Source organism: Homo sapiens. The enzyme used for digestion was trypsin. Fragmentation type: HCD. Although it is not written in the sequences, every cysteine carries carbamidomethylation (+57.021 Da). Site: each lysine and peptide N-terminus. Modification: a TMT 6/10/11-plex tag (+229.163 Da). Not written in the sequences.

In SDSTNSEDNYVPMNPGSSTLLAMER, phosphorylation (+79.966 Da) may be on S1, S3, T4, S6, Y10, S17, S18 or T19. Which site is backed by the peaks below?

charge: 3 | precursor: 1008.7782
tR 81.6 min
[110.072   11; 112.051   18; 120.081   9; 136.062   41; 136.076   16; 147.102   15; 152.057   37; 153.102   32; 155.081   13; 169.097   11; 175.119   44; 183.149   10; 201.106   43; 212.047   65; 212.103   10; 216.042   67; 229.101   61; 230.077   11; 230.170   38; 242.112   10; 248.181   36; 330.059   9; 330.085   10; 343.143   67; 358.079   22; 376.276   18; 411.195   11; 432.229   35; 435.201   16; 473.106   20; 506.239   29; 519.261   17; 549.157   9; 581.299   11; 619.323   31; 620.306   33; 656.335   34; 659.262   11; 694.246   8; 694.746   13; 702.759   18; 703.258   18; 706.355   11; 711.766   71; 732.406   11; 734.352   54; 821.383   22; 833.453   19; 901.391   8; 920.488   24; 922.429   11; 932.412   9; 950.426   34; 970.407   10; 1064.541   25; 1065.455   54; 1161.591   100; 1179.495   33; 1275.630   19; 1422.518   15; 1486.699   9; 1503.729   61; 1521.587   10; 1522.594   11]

b7 at 950.426, b8 at 1065.455 and b9 at 1179.495 can be matched with the modification on Y10, but not with it on S6. b5 at 734.352, b7 at 950.426 and b8 at 1065.455: consistent with Y10, not with T4. Fits Y10, not S3: b5 at 734.352, b7 at 950.426 and b8 at 1065.455. So it is Y10: SDSTNSEDNY(ph)VPMNPGSSTLLAMER.

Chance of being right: 99%
Matched peaks: 1161.591 (y11), 216.042 (immonium Y(ph)), 343.143 (int. PMN), 229.101 (int. PM), 1503.729 (y14), 734.352 (b5), 1065.455 (b8), 175.119 (y1), 201.106 (int. PM-CO), 230.170 (cleaved tag), 432.229 (b2), 950.426 (b7), 1179.495 (b9), 620.306 (b4), 619.323 (y5), 506.239 (y4), 1064.541 (y10), 920.488 (y8), 821.383 (b6), 358.079 (int. NY(ph)), 473.106 (int. DNY(ph)), 1275.630 (y12), 833.453 (y7), 519.261 (b3), 435.201 (y3), 136.076 (immonium Y), 1422.518 (b10), 155.081 (int. PG), 581.299 (y11^2+), 922.429 (a7), 1522.594 (b11 isotope), 732.406 (y6), 230.077 (int. DN), 706.355 (a5), 330.085 (int. NY(ph)-CO), 242.112 (int. PGS), 1521.587 (b11), 212.103 (int. NP), 1486.699 (y14-NH3), 932.412 (b7-H2O)